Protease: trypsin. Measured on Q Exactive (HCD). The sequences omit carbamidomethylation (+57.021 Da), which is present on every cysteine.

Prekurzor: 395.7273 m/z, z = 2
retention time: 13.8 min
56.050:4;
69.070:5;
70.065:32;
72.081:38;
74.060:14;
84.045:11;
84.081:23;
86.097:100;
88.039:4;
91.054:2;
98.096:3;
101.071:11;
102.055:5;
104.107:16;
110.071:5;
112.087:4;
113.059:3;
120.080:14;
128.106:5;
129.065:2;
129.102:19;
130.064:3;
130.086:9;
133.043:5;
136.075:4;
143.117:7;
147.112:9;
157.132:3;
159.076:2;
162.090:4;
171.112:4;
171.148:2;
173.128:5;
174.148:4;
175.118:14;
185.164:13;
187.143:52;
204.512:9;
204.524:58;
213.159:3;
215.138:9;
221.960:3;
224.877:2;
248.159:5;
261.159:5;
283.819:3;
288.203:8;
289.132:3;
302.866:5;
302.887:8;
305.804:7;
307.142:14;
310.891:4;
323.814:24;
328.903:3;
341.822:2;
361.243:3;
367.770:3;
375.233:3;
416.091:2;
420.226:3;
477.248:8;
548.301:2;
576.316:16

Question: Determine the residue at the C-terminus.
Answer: Residue: lysine (K).

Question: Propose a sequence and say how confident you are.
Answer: TLVGLCK, 0.99

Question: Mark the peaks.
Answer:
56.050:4 [unassigned];
69.070:5 [unassigned];
70.065:32 [unassigned];
72.081:38 [V immonium];
74.060:14 [a1+];
84.045:11 [unassigned];
84.081:23 [K-NH3 immonium];
86.097:100 [L/I immonium];
88.039:4 [unassigned];
91.054:2 [unassigned];
98.096:3 [unassigned];
101.071:11 [unassigned];
102.055:5 [unassigned];
104.107:16 [unassigned];
110.071:5 [unassigned];
112.087:4 [unassigned];
113.059:3 [unassigned];
120.080:14 [unassigned];
128.106:5 [unassigned];
129.065:2 [unassigned];
129.102:19 [y1-H2O+];
130.064:3 [unassigned];
130.086:9 [y1-NH3+];
133.043:5 [C(cam) immonium];
136.075:4 [unassigned];
143.117:7 [int. GL-CO];
147.112:9 [y1+];
157.132:3 [unassigned];
159.076:2 [unassigned];
162.090:4 [unassigned];
171.112:4 [int. GL];
171.148:2 [unassigned];
173.128:5 [unassigned];
174.148:4 [unassigned];
175.118:14 [unassigned];
185.164:13 [int. LV-CO];
187.143:52 [a2+];
204.512:9 [unassigned];
204.524:58 [unassigned];
213.159:3 [int. LV];
215.138:9 [b2+];
221.960:3 [unassigned];
224.877:2 [unassigned];
248.159:5 [unassigned];
261.159:5 [unassigned];
283.819:3 [unassigned];
288.203:8 [unassigned];
289.132:3 [y2-H2O+];
302.866:5 [unassigned];
302.887:8 [unassigned];
305.804:7 [unassigned];
307.142:14 [y2+];
310.891:4 [unassigned];
323.814:24 [unassigned];
328.903:3 [unassigned];
341.822:2 [unassigned];
361.243:3 [unassigned];
367.770:3 [unassigned];
375.233:3 [unassigned];
416.091:2 [unassigned];
420.226:3 [y3+];
477.248:8 [y4+];
548.301:2 [unassigned];
576.316:16 [y5+]